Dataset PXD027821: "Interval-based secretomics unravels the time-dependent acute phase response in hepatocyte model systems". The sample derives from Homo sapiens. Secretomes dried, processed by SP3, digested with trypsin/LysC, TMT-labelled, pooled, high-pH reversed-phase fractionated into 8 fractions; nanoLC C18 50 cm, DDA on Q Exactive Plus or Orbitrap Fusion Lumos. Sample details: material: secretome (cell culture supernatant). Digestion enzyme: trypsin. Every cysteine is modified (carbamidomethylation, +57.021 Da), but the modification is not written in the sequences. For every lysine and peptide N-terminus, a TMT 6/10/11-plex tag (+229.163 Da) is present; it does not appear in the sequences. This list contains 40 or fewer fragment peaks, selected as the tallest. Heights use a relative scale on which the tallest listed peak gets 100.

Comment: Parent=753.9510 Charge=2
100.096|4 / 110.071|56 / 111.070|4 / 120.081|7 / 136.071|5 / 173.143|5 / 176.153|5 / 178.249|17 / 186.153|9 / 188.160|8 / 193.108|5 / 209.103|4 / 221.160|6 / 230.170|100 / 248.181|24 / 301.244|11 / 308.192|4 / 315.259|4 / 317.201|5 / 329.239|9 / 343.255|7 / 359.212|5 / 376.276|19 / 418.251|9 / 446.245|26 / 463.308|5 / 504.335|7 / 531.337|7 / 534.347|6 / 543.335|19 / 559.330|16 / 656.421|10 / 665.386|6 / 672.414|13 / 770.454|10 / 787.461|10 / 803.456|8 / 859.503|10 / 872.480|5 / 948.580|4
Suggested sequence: SEILMSLQK (99%)
Molecular formula: C61[13C]8H121N13[15N]2O19S | Calculated mass: 1505.8893 Da | Error: -1.2 ppm | Explained intensity: 44% | Backbone bonds with an ion: 7 of 8 | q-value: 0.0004 | Protein: HEAT repeat-containing protein 5B (HEATR5B, Q9P2D3) | Protein's organism: Homo sapiens | Observed mass: 1505.887 Da
Ion assignments: 230.170 is whole tag | 446.245 is b2+ | 376.276 is y1+ | 559.330 is b3+ | 672.414 is b4+ | 418.251 is y5++ | 803.456 is b5+ | 504.335 is y2+ | 531.337 is y7++ | 317.201 is b1+ | 872.480 is b6-H2O+ | 948.580 is y6+